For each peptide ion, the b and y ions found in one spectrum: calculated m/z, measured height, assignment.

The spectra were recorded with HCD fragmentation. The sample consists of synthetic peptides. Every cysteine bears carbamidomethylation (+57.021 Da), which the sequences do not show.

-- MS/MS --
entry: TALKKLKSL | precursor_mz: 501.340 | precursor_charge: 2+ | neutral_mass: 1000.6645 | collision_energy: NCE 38
900.624(3%) (y8)
829.587(29%) (y7)
783.545(4%) (b7)
716.503(67%) (y6)
655.450(27%) (b6)
588.408(54%) (y5)
542.366(11%) (b5)
460.313(19%) (y4)
450.816(20%) (y8^2+)
435.792(12%) (b8^2+)
415.297(28%) (y7^2+)
414.271(3%) (b4)
392.276(23%) (b7^2+)
358.755(16%) (y6^2+)
347.229(31%) (y3)
286.176(9%) (b3)
219.134(49%) (y2)
173.092(100%) (b2)
132.102(31%) (y1)

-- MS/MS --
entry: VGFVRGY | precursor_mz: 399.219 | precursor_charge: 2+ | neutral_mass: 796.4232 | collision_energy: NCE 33
698.362(100%) (y6)
641.341(25%) (y5)
494.272(20%) (y4)
403.234(3%) (b4)
395.204(8%) (y3)
304.166(3%) (b3)
182.081(2%) (y1)
157.097(7%) (b2)

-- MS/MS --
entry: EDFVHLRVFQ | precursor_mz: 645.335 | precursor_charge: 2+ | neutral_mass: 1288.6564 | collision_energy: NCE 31
1160.621(2%) (y9)
1143.595(7%) (b9)
1045.594(7%) (y8)
996.526(8%) (b8)
898.526(23%) (y7)
897.458(7%) (b7)
799.457(100%) (y6)
741.357(5%) (b6)
662.398(58%) (y5)
628.273(11%) (b5)
580.814(7%) (y9^2+)
572.301(12%) (b9^2+)
549.314(36%) (y4)
523.301(23%) (y8^2+)
498.767(12%) (b8^2+)
491.214(4%) (b4)
449.767(14%) (y7^2+)
449.233(16%) (b7^2+)
400.232(62%) (y6^2+)
392.145(39%) (b3)
294.145(16%) (y2)
245.077(40%) (b2)
147.076(25%) (y1)

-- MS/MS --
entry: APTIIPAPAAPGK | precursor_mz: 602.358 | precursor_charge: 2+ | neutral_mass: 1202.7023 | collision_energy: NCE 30
1035.620(8%) (y11)
934.572(4%) (y10)
832.493(2%) (b9)
821.488(19%) (y9)
708.404(100%) (y8)
664.403(3%) (b7)
611.351(4%) (y7)
593.366(1%) (b6)
566.840(5%) (y12^2+)
540.314(19%) (y6)
496.313(24%) (b5)
411.248(2%) (y9^2+)
383.229(42%) (b4)
372.224(1%) (y4)
354.706(4%) (y8^2+)
270.145(17%) (b3)
169.097(11%) (b2)

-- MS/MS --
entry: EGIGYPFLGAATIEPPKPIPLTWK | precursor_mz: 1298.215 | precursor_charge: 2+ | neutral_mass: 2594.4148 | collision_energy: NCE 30
1718.984(14%) (y16)
1661.963(2%) (y15)
1590.925(11%) (y14)
1519.888(17%) (y13)
1418.841(13%) (y12)
1305.757(18%) (y11)
1290.673(15%) (b13)
1176.714(100%) (y10)
1148.641(2%) (y21^2+)
1120.130(2%) (y20^2+)
1079.661(7%) (y9)
1076.541(11%) (b11)
1038.598(47%) (y19^2+)
1005.504(8%) (b10)
982.608(2%) (y8)
877.445(11%) (b8)
859.996(3%) (y16^2+)
854.513(24%) (y7)
764.361(11%) (b7)
644.377(59%) (y5)
617.293(3%) (b6)
520.240(12%) (b5)
434.240(9%) (y3)
357.177(8%) (b4)
333.192(10%) (y2)
187.071(3%) (b2)
147.113(2%) (y1)

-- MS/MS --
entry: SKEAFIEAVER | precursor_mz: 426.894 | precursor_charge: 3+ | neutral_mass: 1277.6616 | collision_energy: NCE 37
805.409(2%) (b7)
716.394(6%) (y6)
676.366(6%) (b6)
603.310(87%) (y5)
563.282(35%) (b5)
474.267(100%) (y4)
416.214(16%) (b4)
403.230(46%) (y3)
345.177(12%) (b3)
304.162(52%) (y2)
282.145(5%) (b5^2+)
216.134(19%) (b2)
202.119(4%) (y3^2+)
175.119(78%) (y1)
173.092(8%) (b3^2+)

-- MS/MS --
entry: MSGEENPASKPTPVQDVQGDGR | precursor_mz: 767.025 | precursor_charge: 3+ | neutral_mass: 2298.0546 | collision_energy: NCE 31
1268.623(100%) (y12)
1084.514(28%) (y21^2+)
1070.522(47%) (y10)
1040.998(21%) (y20^2+)
947.966(18%) (y18^2+)
883.445(17%) (y17^2+)
874.401(28%) (y8)
826.424(89%) (y16^2+)
746.343(30%) (y7)
631.316(26%) (y6)
534.186(11%) (b5)
532.247(23%) (y5)
405.144(18%) (b4)
404.189(11%) (y4)
232.140(54%) (y2)
175.119(13%) (y1)

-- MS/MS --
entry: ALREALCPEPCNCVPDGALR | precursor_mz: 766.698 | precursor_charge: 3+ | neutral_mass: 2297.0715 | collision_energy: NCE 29
1670.745(2%) (b14)
1484.662(2%) (y13)
1411.646(1%) (b12)
1387.609(2%) (y12)
1297.603(2%) (b11)
1258.567(34%) (y11)
1161.514(5%) (y10)
1040.519(66%) (b9)
1001.483(14%) (y9)
887.440(10%) (y8)
822.850(4%) (y14^2+)
814.424(51%) (b7)
786.342(6%) (b13^2+)
742.835(6%) (y13^2+)
727.410(8%) (y7)
706.326(2%) (b12^2+)
654.393(23%) (b6)
629.787(57%) (y11^2+)
628.341(100%) (y6)
541.309(5%) (b5)
531.289(16%) (y5)
520.763(3%) (b9^2+)
470.272(2%) (b4)
456.242(3%) (b8^2+)
416.262(26%) (y4)
407.716(4%) (b7^2+)
341.230(2%) (b3)
314.674(15%) (y6^2+)
185.128(1%) (b2)
175.119(3%) (y1)

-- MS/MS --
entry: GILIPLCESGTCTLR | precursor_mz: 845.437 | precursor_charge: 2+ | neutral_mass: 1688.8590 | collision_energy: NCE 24
1406.677(3%) (y12)
1293.593(100%) (y11)
1196.540(2%) (y10)
1083.456(6%) (y9)
923.425(3%) (y8)
794.383(3%) (y7)
760.384(1%) (y13^2+)
707.350(2%) (y6)
703.842(14%) (y12^2+)
647.300(67%) (y11^2+)
397.281(16%) (b4)
284.197(69%) (b3)
171.113(5%) (b2)